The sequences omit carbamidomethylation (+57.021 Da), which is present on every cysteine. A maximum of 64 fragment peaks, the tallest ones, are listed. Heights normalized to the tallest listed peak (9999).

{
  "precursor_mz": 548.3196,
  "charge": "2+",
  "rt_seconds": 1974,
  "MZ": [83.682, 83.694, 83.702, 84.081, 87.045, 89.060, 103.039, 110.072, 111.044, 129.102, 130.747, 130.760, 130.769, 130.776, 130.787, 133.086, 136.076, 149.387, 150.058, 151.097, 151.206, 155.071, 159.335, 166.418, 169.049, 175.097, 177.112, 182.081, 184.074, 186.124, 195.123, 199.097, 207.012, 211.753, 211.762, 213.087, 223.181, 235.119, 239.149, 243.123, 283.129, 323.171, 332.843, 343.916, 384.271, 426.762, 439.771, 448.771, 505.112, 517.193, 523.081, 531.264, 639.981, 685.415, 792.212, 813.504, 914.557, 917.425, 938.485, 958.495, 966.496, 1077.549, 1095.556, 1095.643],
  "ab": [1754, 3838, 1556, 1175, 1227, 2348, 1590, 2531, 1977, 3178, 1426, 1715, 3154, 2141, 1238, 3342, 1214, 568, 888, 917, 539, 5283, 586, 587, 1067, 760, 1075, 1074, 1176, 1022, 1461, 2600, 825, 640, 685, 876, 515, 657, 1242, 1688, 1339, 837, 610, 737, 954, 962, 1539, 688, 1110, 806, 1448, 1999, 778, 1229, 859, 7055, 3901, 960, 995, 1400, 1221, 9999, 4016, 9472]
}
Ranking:
- RKVPFGKTY	probable
PTMs: none
Precursor error: +0.9 ppm
Matched intensity: 15%
Backbone bonds with an ion: 4 of 8
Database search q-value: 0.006
From protein: Mitochondrial carrier homolog 2 (MTCH2, Q9Y6C9)
Observed mass: 1094.625 Da
Stretches of unproven order: R1-V3, P4-G6
Assignments:
84.08 → immonium K-17
136.08 → immonium Y
182.08 → y1
283.13 → y2
384.27 → b3
685.42 → b6
813.50 → b7
914.56 → b8

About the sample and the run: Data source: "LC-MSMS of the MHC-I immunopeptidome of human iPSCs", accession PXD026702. Material from Homo sapiens was analysed. Sample details: strain: Fibro-iPSC; material: cells; treatment: interferon gamma; dose: 40 ng/mL; time: 72 hours; extract: MHC class I immunoprecipitation (W6/32). Digestion: none; peptides measured without protease treatment. These spectra were measured on Q Exactive HF.